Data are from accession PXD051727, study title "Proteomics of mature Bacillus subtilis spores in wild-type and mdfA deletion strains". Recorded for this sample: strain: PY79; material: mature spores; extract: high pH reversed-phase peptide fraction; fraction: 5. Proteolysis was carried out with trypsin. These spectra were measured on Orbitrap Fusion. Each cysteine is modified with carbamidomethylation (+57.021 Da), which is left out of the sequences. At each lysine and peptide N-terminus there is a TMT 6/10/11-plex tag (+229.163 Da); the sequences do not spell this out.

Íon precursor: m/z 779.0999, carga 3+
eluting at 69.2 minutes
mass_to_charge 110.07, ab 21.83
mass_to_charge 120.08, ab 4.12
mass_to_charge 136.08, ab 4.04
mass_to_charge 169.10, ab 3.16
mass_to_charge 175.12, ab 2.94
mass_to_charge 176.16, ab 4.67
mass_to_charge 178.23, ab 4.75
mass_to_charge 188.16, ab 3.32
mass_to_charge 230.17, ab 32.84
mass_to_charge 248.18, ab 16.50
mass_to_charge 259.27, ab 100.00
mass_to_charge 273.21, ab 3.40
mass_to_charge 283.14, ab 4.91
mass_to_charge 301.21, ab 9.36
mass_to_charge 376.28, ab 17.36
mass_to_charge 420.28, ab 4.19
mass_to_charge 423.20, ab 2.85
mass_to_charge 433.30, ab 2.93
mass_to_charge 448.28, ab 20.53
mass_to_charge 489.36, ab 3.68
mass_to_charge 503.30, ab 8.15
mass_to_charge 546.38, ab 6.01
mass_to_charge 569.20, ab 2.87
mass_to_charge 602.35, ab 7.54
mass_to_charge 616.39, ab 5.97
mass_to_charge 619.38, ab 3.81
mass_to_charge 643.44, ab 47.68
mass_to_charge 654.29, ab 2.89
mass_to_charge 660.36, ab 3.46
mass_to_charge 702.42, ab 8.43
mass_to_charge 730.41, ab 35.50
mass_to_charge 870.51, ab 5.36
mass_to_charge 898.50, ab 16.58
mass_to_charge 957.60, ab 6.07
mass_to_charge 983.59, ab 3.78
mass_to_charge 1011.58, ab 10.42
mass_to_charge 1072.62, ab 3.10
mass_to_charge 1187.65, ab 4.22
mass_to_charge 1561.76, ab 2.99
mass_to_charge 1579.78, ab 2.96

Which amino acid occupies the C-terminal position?
K = lysine.

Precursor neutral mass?
2334.278 Da, obtained as 3 × (m/z − 1.00728).

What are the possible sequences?
  AFPGQPAIHDDSNIPGLK - secure

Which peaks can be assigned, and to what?
376.28: y1
489.36: y2
546.38: y3
643.44: y4
957.60: y7
1072.62: y8
1187.65: y9
301.21: b1
448.28: b2
602.35: b4
730.41: b5
898.50: b7
1011.58: b8
1579.78: b13
1561.76: b13-H2O
273.21: a1
420.28: a2
702.42: a5
870.51: a7
983.59: a8
169.10: internal-PA
283.14: internal-PGQ
110.07: Imm-H
120.08: Imm-F
230.17: tag ion

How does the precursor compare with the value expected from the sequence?
Error +1.8 ppm vs. calculated m/z 779.0985.

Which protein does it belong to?
Probable NADH-dependent flavin oxidoreductase YqiG (yqiG, P54524), residues 71 to 88.